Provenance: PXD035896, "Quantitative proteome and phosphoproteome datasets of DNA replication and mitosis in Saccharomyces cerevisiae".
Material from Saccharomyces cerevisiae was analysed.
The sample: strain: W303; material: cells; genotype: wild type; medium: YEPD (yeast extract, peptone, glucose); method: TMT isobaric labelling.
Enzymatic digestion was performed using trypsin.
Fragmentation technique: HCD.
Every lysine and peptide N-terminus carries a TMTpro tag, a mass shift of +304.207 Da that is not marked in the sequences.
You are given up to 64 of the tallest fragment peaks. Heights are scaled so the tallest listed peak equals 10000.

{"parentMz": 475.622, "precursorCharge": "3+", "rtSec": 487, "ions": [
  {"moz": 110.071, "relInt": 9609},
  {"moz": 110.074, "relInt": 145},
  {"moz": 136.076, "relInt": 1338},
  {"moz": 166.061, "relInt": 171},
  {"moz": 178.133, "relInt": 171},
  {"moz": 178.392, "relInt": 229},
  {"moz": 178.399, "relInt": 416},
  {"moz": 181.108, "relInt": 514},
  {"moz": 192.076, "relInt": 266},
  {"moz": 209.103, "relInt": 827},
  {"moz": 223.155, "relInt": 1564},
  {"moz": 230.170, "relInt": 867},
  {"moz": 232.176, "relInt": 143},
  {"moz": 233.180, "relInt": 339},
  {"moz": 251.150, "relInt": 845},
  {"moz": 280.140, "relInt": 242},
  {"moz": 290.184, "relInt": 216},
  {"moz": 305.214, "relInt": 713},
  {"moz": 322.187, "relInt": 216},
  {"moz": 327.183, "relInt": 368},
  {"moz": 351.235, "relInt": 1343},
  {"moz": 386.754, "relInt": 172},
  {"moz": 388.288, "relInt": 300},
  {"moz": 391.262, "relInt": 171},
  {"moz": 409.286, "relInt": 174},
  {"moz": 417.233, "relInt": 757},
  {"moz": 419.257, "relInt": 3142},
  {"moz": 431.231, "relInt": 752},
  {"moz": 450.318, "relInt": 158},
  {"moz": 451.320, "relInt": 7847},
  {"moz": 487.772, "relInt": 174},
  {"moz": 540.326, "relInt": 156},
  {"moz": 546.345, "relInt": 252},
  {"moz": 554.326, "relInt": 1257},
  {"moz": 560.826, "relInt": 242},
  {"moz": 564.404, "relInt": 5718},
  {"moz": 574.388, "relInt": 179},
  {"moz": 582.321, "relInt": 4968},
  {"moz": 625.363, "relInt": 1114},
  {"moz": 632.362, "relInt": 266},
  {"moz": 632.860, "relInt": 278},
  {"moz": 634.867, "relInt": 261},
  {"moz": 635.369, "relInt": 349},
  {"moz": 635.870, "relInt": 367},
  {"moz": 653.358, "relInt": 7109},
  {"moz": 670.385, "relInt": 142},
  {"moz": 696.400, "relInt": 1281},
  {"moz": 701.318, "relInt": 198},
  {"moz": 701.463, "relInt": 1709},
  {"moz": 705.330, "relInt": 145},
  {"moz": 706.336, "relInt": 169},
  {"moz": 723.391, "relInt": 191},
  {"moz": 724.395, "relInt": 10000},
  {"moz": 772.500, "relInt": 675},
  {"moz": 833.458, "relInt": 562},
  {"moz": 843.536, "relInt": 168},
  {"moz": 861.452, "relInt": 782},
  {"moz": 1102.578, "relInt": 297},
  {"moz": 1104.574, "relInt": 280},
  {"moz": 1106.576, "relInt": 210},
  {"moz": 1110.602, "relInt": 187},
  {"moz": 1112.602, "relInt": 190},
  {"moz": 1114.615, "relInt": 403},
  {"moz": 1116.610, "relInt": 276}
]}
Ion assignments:
mz,ion
451.320,y1
564.404,y2
701.463,y3
351.235,y3++
772.500,y4
386.754,y4++
843.536,y5
419.257,b1
582.321,b2
653.358,b3
724.395,b4
861.452,b5
431.231,b5++
487.772,b6++
391.262,a1
554.326,a2
625.363,a3
696.400,a4
833.458,a5
181.108,AH-CO internal
209.103,AH internal
223.155,HI-CO internal
251.150,HI internal
280.140,AAH internal
322.187,AHI internal
110.071,imm(H)
136.076,imm(Y)
305.214,intact tag
Sequences that fit:
- NYAAHIK | 0.99
PTMs: only the fixed ones
Chemical formula: C53[13C]14H107N13[15N]4O16
Share of listed intensity explained: 87%
Backbone bonds with an ion: 6 of 6
Protein: Oxaloacetate tautomerase FMP41, mitochondrial (FMP41, P53889)
Protein positions: 18-24
Species: Saccharomyces cerevisiae
Measured neutral mass: 1423.844 Da
Stretches of unproven order: none